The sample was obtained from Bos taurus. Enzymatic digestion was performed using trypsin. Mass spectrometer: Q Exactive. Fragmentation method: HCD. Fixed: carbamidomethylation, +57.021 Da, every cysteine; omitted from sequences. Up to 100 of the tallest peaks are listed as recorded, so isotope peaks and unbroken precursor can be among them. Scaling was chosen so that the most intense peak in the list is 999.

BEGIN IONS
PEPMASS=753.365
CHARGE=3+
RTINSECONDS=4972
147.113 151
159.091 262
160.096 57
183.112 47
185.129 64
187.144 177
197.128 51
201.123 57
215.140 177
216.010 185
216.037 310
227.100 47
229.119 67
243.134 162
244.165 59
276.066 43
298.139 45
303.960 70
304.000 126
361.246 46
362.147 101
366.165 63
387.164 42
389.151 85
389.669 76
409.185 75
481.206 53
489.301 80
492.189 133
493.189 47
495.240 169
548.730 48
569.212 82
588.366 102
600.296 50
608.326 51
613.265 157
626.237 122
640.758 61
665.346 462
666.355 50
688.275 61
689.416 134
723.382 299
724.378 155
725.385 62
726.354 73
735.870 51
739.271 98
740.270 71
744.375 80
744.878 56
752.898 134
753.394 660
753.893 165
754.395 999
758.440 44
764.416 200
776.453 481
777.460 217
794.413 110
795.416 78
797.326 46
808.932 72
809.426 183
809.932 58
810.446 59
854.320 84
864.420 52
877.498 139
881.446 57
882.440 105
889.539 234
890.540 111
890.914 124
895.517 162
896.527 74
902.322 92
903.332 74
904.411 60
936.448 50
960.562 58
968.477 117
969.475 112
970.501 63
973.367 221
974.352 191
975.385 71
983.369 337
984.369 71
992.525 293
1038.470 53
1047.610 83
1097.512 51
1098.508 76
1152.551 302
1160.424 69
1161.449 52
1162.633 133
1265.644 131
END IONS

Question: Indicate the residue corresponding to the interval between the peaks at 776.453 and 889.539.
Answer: Measured gap 113.086 versus residue mass 113.084: a match to leucine or isoleucine (L/I).

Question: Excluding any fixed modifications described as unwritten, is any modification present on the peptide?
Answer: No modifications to list.

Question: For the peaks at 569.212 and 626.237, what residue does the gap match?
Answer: Measured gap 57.025 versus residue mass 57.021: a match to glycine (G).

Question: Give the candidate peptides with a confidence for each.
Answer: AHEACGPMEIDSALSTVQTLK - almost certain

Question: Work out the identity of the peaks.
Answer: 147.113 y1, 361.246 y3, 362.147 b7²⁺, 409.185 b4, 489.301 y4, 492.189 b9²⁺, 548.730 b10²⁺, 569.212 b5, 588.366 y5, 626.237 b6, 640.758 b12-H2O²⁺, 689.416 y6, 758.440 y7-H2O, 776.453 y7, 777.460 y7+i, 854.320 b8, 889.539 y8, 890.540 y8+i, 960.562 y9, 983.369 b9, 984.369 b9+i, 1047.610 y10, 1162.633 y11

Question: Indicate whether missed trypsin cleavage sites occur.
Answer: No missed sites.

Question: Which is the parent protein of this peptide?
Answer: Talin 2 (TLN2, F1MQI1), residues 1043 to 1063.

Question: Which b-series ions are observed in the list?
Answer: b4, b5, b6, b7, b8, b9 and b10.

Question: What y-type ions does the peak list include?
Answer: y1, y3, y4, y5, y6, y7, y8, y9, y10 and y11.